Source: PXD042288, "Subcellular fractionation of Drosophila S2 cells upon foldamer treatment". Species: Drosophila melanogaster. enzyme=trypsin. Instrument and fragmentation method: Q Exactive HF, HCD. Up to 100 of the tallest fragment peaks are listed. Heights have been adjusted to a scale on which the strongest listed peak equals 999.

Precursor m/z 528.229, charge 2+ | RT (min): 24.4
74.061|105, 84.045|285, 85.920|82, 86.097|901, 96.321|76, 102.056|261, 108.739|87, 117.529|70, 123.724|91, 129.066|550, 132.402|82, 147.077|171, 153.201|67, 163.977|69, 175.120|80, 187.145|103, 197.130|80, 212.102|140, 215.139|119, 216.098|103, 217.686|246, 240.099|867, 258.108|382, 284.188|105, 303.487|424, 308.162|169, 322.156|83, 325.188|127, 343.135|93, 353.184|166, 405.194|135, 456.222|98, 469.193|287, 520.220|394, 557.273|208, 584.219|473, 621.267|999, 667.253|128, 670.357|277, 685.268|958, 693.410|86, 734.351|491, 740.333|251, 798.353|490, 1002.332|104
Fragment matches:
175.120  y1+ +R
322.156  y2+ +M[+15.9949]
469.193  y3+ +M[+15.9949]
584.219  y4+ +D
685.268  y5+ +T
343.135  y5++
798.353  y6+ +L
258.108  b2+ +EQ
405.194  y3-CH4SO+
520.220  y4-CH4SO+
621.267  y5-CH4SO+
667.253  y5-H2O+
734.351  y6-CH4SO+
240.099  b2-H2O+
353.184  b3-H2O+
102.056  a1+
187.145  LT-CO internal
197.130  LT-H2O internal
215.139  LT internal
74.061  immonium T
84.045  immonium E-H2O
86.097  immonium L/I
Best match: EQLTDM[+15.9949]M[+15.9949]R (confident)
Mods: oxidation on M6 and oxidation on M7 | Formula: C40H70N12O17S2 | Monoisotopic mass: 1054.4423 Da | Matched intensity: 68% | Bonds covered: 6 of 7 | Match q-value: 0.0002 | From protein: GH01724p (p47, Q7K3Z3) | Residues: 149-156 | Protein's organism: Drosophila melanogaster | Neutral mass: 1054.443 Da | Residues whose order the peaks leave open: E1-Q2